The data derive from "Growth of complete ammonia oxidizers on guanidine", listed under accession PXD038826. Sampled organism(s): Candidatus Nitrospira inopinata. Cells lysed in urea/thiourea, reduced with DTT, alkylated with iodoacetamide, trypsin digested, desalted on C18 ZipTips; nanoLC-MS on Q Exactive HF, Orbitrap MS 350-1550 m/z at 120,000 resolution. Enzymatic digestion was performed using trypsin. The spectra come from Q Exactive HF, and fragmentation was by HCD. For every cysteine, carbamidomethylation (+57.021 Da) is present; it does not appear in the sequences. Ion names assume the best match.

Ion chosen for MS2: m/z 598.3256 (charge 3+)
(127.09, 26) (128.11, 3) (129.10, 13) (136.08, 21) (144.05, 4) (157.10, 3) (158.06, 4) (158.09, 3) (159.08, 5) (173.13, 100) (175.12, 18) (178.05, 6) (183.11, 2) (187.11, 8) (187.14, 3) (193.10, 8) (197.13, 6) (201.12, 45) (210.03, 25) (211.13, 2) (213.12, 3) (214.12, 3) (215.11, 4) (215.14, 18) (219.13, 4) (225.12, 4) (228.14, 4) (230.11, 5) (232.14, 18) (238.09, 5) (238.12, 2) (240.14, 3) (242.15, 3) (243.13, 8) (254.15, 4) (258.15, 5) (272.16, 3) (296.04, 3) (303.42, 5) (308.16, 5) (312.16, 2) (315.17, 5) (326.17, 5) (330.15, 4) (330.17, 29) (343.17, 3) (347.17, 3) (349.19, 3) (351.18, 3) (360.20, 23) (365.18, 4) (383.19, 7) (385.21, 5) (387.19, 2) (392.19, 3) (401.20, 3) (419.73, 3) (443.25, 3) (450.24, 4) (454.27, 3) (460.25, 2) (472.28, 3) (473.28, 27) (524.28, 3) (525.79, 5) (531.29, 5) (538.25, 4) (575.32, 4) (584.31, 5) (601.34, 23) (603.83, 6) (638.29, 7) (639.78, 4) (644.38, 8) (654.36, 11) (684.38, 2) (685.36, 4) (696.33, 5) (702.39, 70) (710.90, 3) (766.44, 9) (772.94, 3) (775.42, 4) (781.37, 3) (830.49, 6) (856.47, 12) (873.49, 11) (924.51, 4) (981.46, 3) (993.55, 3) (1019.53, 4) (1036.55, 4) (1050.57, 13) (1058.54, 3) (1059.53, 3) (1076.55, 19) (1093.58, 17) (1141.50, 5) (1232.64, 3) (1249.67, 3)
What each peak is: none made
Leading candidate: no peptide assigned